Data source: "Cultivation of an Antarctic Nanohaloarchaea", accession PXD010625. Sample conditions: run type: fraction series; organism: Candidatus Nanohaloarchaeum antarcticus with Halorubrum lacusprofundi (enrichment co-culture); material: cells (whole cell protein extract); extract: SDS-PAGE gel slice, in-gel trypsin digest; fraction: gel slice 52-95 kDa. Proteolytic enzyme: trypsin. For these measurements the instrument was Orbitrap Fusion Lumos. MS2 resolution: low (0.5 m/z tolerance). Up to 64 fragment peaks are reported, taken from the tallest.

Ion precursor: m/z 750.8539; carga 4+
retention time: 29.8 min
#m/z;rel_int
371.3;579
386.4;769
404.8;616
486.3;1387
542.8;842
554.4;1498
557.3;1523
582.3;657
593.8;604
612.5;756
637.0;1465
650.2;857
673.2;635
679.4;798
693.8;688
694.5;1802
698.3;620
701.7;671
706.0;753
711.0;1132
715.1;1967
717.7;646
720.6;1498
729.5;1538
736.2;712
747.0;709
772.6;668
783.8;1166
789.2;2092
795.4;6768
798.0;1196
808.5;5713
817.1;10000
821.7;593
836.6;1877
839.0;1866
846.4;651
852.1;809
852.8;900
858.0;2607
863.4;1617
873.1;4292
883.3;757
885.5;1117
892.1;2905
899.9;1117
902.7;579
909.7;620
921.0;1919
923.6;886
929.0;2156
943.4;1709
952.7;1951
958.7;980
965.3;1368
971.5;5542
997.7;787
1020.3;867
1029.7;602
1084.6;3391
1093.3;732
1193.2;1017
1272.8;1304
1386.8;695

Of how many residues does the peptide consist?
Its length is 29 residues.

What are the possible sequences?
1) SGPSTGMPTKQEQGDLNGMLYGGHGEVPR [very strong]

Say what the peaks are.
  371.3 y3
  404.8 y8++
  486.3 y9++
  542.8 y10++
  557.3 y5
  637.0 y12++
  694.5 y6
  729.5 y20+++
  795.4 y22+++
  808.5 y8
  836.6 y16++
  839.0 y23+++
  858.0 y24+++
  965.3 y18++
  971.5 y9
  1084.6 y10
  1093.3 y20++
  1272.8 y12

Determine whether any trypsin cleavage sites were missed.
Missed cleavage count: 1; located after K10.

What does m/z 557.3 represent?
m/z 557.3: y5, the last 5 residues (GEVPR), charge 1+.